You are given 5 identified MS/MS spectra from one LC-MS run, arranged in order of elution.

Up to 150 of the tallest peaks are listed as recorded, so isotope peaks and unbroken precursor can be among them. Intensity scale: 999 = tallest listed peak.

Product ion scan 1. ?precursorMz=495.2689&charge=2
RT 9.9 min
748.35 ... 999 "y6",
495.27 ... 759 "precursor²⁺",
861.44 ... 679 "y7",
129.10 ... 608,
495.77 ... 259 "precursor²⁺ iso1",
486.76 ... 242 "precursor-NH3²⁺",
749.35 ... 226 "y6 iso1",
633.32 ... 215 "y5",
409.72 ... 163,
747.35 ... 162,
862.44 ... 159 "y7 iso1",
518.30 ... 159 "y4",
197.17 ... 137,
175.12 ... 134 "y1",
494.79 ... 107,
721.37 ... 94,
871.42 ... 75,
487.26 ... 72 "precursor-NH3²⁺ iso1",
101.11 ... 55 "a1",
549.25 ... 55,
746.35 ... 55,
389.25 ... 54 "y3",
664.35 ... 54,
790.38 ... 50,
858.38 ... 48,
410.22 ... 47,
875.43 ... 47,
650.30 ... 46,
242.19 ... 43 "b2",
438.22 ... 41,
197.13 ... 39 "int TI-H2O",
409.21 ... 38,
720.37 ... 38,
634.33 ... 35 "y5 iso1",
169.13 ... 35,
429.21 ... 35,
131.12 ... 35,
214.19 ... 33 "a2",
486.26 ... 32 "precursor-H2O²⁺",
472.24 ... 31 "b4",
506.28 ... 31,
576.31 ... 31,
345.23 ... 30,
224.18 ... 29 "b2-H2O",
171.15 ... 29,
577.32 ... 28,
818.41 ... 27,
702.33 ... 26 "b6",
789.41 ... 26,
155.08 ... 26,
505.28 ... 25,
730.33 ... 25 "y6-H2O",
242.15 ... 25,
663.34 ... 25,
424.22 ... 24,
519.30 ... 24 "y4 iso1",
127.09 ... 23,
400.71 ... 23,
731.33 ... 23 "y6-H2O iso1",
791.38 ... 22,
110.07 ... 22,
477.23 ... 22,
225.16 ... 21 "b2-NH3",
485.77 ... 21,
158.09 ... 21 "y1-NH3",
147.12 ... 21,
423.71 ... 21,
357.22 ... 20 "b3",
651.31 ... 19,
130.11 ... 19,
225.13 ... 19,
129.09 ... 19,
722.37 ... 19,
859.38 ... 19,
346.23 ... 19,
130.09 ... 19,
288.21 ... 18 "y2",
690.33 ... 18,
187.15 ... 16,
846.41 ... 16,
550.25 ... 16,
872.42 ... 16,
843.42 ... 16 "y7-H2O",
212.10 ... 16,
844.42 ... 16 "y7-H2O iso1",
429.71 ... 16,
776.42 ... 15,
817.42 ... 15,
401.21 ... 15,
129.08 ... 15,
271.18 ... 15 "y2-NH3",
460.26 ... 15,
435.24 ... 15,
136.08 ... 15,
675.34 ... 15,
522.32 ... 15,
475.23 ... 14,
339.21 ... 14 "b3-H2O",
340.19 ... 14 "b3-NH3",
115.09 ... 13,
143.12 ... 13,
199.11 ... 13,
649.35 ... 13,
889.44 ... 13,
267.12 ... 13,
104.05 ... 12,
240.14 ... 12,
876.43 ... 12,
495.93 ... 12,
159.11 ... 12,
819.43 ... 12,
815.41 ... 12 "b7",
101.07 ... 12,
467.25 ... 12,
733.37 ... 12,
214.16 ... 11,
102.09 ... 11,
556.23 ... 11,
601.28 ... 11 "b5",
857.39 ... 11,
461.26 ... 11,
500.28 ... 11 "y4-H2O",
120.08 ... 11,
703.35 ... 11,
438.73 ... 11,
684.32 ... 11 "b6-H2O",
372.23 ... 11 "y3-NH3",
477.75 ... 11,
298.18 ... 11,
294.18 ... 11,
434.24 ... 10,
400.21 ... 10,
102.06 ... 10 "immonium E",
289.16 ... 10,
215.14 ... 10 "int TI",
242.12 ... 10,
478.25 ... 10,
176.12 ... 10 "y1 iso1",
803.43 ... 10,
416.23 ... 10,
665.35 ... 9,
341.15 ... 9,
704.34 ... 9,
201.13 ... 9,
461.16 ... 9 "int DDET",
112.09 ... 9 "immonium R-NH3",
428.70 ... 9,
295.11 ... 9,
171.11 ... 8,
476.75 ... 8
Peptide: KIDDETIR (99%)
Error: +4.4 ppm; Precursor neutral mass: 988.523 Da

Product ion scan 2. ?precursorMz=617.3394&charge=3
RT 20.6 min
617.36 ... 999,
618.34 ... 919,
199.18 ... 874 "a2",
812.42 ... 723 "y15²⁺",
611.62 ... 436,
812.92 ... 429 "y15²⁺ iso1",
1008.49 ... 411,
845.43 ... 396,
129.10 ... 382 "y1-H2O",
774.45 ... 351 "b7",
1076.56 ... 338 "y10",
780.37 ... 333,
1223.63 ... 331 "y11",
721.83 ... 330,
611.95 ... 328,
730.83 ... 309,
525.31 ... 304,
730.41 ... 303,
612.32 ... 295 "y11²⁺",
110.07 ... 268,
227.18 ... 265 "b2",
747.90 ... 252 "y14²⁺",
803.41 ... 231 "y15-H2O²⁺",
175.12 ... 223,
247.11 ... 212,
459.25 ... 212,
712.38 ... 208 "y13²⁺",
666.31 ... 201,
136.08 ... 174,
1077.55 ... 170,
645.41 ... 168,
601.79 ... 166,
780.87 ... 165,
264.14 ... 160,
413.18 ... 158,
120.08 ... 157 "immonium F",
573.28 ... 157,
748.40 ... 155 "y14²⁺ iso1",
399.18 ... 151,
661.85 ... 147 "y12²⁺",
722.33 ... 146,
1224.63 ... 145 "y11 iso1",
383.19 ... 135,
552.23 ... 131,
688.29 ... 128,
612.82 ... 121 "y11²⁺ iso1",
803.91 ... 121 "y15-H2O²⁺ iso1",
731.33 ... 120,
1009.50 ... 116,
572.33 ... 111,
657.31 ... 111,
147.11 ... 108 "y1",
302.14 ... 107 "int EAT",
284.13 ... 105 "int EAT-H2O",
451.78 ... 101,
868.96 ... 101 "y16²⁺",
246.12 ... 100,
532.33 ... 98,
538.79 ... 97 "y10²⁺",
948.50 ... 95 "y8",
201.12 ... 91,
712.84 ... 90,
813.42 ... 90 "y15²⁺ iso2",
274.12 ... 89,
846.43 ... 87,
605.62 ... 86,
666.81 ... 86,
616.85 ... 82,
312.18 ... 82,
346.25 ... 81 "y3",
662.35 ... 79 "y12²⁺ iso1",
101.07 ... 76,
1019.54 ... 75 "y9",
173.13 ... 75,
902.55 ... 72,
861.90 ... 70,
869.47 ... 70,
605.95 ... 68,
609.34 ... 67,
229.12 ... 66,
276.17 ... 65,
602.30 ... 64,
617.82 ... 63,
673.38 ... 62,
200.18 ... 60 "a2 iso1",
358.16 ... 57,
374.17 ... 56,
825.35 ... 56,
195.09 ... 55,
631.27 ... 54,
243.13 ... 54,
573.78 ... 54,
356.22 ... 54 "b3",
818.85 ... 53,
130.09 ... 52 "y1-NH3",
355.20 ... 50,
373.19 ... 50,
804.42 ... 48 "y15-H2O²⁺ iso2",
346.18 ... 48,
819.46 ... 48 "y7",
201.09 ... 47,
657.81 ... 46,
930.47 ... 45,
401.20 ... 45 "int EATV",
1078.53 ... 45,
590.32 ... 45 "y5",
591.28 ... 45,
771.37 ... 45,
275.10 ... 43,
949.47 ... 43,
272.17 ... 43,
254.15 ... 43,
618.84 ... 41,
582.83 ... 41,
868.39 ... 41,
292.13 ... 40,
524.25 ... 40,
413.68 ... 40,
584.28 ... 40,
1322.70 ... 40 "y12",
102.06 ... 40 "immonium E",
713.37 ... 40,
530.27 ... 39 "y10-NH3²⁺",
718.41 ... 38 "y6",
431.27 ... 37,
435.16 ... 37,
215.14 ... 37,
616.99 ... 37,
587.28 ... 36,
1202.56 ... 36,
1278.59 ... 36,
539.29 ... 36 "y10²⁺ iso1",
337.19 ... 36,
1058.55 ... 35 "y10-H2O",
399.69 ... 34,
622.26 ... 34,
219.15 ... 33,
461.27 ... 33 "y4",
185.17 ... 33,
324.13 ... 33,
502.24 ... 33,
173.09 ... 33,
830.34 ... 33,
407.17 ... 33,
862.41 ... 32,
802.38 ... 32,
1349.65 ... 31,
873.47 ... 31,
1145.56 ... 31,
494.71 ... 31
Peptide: LIEATVFGAETKEDAKK (99%)
Error: +7.1 ppm; Precursor neutral mass: 1848.996 Da
Probably co-isolated: QYVEEGHYDGTIFHR, 3+, precursor 617.62. Ions: 175.12: y1; 292.13: b2; 312.18: y2; 459.25: y3; 572.33: y4; 673.38: y5; 730.41: y6; 845.43: y7; 1008.49: y8; 1145.56: y9

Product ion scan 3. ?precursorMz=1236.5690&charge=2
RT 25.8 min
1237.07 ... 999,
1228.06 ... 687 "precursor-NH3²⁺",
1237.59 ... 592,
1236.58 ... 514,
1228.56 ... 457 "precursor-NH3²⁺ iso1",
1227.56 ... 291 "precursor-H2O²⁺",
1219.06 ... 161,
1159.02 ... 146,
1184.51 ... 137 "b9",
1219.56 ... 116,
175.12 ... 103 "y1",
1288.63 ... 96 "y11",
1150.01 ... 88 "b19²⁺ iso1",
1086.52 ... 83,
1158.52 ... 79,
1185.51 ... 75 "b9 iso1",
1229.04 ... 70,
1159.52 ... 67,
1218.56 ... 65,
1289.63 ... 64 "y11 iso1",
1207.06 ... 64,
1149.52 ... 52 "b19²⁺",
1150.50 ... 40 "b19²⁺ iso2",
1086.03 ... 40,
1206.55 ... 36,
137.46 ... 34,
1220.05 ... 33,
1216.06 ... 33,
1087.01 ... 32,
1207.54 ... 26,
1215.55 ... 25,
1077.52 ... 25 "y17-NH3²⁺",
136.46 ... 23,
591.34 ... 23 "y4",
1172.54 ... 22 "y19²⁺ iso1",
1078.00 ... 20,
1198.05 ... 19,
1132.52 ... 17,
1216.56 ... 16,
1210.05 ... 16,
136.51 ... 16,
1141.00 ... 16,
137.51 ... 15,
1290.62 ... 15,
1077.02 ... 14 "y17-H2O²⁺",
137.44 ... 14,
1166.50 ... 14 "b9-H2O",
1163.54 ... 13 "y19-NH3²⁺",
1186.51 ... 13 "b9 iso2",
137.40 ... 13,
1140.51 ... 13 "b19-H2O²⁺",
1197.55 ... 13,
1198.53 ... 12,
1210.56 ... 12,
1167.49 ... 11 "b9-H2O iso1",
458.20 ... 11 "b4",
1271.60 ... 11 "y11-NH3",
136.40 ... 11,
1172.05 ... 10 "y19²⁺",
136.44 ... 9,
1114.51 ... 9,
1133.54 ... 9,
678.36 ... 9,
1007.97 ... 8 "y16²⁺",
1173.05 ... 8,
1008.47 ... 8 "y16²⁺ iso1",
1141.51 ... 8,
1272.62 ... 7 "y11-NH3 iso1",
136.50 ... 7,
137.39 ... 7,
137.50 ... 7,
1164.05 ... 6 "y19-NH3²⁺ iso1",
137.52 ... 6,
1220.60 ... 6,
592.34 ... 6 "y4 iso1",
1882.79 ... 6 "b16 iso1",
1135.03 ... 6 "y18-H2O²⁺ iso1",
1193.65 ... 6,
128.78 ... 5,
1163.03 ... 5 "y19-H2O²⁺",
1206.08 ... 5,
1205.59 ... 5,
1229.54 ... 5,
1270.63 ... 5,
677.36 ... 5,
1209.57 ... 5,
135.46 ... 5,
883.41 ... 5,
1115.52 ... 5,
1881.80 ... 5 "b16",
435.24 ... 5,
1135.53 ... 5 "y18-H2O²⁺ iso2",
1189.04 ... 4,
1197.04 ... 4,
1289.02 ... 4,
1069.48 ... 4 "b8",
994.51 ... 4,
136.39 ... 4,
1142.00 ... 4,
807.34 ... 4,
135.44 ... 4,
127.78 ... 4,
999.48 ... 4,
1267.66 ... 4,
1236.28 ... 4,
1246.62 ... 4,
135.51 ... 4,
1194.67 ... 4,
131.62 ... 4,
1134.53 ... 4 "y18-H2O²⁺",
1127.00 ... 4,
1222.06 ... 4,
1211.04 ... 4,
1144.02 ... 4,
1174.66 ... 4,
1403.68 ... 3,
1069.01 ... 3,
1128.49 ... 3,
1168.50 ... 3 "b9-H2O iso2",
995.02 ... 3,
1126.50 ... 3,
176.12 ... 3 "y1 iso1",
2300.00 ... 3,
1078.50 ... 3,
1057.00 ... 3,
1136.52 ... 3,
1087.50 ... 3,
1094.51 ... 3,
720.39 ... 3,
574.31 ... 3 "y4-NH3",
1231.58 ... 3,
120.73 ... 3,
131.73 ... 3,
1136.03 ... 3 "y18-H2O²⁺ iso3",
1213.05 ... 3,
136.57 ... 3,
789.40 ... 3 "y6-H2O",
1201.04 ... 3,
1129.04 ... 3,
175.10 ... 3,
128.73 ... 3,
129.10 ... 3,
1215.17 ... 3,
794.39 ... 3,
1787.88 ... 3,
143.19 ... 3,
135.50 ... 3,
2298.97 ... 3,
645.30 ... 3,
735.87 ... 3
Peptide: EGDRWYYVDGMVHGSEPYRR (90%)
Error: +6.4 ppm; Precursor neutral mass: 2471.123 Da

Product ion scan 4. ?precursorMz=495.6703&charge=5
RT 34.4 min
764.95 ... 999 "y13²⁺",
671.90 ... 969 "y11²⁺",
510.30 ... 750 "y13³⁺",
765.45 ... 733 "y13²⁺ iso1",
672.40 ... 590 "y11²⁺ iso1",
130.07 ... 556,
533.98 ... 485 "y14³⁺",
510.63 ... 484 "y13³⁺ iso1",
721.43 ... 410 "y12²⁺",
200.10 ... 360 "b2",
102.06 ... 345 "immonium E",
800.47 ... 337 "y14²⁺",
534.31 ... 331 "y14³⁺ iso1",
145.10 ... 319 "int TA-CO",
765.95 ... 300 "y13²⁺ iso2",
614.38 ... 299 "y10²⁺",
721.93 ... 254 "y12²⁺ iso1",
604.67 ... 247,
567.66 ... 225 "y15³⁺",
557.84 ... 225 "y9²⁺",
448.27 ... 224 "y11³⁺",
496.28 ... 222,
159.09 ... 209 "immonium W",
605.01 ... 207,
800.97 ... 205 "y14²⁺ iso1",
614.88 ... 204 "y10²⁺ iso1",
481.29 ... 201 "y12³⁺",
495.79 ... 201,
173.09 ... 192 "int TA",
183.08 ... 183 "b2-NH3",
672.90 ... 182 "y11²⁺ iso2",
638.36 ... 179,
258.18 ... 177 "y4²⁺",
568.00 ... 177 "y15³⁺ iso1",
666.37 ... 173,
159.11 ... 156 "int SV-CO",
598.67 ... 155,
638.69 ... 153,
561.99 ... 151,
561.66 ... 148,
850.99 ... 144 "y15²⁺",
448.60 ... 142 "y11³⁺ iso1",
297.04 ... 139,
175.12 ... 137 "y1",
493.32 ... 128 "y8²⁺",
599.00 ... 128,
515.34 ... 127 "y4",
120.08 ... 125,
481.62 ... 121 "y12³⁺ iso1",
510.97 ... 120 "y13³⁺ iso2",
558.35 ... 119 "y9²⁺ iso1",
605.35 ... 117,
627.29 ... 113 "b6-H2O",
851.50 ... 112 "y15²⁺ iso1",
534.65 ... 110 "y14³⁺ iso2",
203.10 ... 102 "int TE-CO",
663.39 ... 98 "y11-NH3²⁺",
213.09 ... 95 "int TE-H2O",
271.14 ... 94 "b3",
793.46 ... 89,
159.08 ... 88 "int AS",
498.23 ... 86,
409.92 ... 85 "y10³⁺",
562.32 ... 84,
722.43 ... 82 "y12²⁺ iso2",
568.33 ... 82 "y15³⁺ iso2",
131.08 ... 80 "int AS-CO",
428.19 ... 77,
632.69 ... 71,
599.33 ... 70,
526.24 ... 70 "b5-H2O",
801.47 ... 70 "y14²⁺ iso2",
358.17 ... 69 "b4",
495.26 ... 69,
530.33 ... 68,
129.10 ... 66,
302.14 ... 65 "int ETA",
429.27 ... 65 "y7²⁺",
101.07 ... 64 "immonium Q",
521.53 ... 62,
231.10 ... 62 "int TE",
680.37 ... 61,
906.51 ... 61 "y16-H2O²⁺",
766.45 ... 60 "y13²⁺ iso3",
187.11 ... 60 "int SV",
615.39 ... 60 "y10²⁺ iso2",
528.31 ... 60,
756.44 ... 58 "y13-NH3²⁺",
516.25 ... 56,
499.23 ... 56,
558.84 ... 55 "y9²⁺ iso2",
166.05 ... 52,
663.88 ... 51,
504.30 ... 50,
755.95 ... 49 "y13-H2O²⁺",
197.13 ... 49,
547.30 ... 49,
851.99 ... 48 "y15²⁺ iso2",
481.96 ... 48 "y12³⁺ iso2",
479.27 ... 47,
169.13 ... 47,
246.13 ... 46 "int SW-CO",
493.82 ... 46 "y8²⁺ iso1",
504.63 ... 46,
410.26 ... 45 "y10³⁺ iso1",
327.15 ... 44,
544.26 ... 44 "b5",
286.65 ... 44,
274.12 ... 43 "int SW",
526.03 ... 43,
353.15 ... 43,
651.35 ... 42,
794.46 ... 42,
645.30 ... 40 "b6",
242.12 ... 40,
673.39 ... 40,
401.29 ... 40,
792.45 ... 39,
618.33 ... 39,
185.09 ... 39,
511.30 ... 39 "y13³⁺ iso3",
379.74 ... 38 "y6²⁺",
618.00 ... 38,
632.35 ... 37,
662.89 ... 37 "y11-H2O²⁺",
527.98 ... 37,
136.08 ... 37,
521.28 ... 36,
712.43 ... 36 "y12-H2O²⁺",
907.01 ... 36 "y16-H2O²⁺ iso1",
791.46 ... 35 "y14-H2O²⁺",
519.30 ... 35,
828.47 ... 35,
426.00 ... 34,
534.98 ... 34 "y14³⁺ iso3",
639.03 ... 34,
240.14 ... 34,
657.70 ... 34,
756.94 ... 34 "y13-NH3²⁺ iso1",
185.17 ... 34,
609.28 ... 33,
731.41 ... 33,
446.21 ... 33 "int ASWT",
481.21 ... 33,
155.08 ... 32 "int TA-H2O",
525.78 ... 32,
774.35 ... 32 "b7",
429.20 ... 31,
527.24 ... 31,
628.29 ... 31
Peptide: AQASWTETASVDIEKVKDAIRR (99%)
Error: +9.1 ppm; Precursor neutral mass: 2473.315 Da

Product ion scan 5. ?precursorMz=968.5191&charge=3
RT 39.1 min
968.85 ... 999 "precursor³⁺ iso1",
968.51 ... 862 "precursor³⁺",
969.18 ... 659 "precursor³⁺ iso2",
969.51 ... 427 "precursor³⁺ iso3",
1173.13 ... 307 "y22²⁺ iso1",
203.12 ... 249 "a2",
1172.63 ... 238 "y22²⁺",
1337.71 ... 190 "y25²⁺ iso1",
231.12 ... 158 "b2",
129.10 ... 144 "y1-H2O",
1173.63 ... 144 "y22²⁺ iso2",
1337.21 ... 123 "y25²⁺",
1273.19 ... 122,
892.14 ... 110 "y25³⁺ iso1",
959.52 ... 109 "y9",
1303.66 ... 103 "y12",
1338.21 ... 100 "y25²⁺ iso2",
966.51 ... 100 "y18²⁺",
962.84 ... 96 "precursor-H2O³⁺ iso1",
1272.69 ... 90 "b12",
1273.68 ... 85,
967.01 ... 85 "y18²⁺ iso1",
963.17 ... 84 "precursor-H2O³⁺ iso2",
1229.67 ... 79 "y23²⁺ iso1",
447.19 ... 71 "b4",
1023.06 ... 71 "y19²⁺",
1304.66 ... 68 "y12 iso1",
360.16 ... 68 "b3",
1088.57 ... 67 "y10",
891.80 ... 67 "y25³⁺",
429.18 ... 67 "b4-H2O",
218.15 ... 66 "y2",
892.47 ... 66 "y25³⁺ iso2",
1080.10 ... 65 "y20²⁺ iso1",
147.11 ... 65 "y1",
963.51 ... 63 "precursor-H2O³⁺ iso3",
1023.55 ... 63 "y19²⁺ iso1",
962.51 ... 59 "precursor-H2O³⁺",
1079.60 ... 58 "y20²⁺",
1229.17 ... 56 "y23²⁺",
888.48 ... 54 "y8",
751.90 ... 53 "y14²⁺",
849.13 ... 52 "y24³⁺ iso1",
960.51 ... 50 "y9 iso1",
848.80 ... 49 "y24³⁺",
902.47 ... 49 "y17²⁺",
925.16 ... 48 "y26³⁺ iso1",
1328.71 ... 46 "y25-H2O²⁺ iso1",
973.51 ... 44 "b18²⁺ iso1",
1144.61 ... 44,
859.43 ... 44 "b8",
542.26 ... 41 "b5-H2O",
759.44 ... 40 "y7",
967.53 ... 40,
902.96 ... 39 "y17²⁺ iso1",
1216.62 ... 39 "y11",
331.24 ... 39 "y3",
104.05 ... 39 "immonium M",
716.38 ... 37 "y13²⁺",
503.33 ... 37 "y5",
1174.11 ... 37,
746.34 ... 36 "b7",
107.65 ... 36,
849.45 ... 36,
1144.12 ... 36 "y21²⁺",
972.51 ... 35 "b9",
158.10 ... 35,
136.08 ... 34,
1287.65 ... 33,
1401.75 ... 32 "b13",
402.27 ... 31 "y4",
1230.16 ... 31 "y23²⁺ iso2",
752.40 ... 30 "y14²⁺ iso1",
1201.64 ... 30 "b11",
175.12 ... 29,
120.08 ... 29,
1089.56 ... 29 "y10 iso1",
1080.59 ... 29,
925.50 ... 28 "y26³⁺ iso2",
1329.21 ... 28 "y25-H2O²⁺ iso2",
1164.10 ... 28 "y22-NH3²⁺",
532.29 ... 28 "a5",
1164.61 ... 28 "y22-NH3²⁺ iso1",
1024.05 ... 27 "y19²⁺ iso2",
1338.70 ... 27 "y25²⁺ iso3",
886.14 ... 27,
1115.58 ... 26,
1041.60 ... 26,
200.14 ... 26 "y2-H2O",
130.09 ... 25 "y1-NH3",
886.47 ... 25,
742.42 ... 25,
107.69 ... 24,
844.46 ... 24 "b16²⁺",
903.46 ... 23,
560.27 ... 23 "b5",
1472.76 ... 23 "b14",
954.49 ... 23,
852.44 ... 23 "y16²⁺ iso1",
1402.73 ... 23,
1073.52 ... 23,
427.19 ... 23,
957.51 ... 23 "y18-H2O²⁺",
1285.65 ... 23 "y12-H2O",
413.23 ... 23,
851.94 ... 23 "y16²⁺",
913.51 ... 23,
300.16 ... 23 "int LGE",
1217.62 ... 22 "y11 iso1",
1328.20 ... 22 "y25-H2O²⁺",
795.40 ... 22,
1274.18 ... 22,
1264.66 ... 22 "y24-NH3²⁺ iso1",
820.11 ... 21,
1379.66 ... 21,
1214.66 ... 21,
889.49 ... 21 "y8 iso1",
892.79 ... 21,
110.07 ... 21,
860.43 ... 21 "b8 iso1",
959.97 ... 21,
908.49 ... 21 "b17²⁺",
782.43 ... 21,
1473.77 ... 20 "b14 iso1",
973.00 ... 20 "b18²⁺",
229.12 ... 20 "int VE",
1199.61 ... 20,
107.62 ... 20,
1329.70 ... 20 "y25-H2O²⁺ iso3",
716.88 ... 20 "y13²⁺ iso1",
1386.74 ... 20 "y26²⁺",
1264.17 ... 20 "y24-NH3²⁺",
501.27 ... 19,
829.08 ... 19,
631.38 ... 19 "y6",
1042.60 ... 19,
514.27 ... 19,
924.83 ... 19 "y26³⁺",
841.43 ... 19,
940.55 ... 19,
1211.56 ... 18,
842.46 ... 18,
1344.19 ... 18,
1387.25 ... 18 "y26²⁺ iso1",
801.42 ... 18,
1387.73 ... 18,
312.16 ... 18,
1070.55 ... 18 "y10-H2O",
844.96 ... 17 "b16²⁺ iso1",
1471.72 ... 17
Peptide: MVESLGELIKTAEAKSQEAEQQTALAK (90%)
Error: +13.7 ppm; Precursor neutral mass: 2902.535 Da

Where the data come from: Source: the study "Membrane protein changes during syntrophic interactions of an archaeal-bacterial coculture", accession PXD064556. Species listed for the study: Nitratidesulfovibrio vulgaris str. Hildenborough and Methanococcus maripaludis S2. Conditions of this sample: material: whole cells; medium: CCMA medium, anaerobic, 37 °C; time: stationary phase. Protein cleavage by trypsin. Acquired on Orbitrap Exploris 480 with HCD.